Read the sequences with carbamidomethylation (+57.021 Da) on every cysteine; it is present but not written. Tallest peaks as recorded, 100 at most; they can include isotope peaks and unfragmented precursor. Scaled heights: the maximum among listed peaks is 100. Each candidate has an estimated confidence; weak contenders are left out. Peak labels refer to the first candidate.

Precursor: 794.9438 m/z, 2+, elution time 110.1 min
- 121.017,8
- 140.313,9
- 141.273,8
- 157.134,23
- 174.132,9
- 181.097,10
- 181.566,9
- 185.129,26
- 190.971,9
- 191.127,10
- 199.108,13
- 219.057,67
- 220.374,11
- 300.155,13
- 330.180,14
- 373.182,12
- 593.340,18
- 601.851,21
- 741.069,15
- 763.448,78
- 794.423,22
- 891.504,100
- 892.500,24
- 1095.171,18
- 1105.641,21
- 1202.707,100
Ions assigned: [(593.34, "y5"), (763.45, "y7 +GL"), (891.50, "y8 +Q"), (1105.64, "y10 +TL"), (1202.71, "y11 +P"), (601.85, "y11++"), (185.13, "b2 +AL"), (300.16, "b3 +D"), (157.13, "a2"), (181.10, "PT-H2O internal"), (199.11, "PT internal"), (892.50, "y8 iso1")]
Plausible peptides:
1) ALDSPTLQGLSFIAR 99%
Mods: none | Formula: C71H117N19O22 | Monoisotopic mass: 1587.8621 Da | Precursor error: +6.9 ppm | Cleavages seen: 7 of 14 | Protein: ATP-binding cassette sub-family C member 4 (Abcc4, E9Q236) | Protein positions: 422-436 | Residues whose order the peaks leave open: A1-L2, T6-L7, G9-L10, S11-R15

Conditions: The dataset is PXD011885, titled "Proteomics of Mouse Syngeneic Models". Material from Mus musculus was analysed. Sample details: strain: F9; tumor type: teratocarcinoma; extract: membrane-enriched fraction. The enzyme used for digestion was trypsin. The spectra come from Q Exactive, and fragmentation was by HCD.